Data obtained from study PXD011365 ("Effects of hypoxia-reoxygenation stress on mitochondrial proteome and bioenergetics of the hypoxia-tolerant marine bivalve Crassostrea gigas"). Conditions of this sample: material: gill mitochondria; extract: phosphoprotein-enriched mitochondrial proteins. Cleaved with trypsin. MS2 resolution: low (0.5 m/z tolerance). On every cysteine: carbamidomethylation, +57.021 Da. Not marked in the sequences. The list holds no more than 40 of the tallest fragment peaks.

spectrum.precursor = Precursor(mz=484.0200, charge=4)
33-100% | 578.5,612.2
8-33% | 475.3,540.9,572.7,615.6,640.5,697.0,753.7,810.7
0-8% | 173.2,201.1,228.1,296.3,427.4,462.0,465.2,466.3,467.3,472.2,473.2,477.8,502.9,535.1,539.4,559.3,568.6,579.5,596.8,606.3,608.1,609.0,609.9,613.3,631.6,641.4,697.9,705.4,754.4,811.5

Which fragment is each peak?
a2 at 173.2; b2 at 201.1; y11^3 at 427.4; y12^3 at 465.2; y13^3 at 502.9; y14^3 at 540.9; y15^3 at 578.5; y10^2 at 596.8; y16^3 at 612.2; y11^2 at 640.5; y12^2 at 697.0; y13^2 at 753.7; y14^2 at 810.7

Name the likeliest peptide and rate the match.
VTLNLLSDHIADHIMIK
Confidence in the match: very strong
Other contenders: -

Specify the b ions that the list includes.
b2.